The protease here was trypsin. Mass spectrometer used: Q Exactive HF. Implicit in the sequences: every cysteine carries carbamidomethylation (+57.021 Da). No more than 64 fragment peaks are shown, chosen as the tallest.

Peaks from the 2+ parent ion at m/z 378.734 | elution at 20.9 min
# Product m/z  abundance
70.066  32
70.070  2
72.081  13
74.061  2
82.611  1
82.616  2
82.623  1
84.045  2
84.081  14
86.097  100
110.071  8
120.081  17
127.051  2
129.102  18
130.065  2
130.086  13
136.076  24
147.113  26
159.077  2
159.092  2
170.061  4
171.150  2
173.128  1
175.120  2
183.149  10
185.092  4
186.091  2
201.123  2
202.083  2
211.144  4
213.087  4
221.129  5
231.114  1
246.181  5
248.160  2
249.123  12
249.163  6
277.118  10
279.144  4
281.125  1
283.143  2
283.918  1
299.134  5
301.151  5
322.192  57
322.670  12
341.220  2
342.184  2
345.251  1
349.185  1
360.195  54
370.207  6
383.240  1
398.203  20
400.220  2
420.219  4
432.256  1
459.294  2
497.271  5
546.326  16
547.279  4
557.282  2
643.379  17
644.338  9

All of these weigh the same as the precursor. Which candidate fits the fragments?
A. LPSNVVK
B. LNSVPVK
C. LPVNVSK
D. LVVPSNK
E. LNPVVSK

LPSNVVK, choice A.

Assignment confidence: 0.99
What each peak is: 147.11 = y1, 246.18 = y2, 345.25 = y3, 459.29 = y4, 546.33 = y5, 643.38 = y6, 322.19 = y6 2+, 211.14 = b2, 129.10 = y1-H2O, 130.09 = y1-NH3, 183.15 = a2, 185.09 = int(PS), 202.08 = int(SN), 281.13 = int(PSN-H2O), 283.14 = int(SNV-H2O), 299.13 = int(PSN), 301.15 = int(SNV), 398.20 = int(PSNV), 400.22 = int(SNVV), 497.27 = int(PSNVV), 70.07 = imm(P), 72.08 = imm(V), 84.08 = imm(K-NH3), 86.10 = imm(L/I)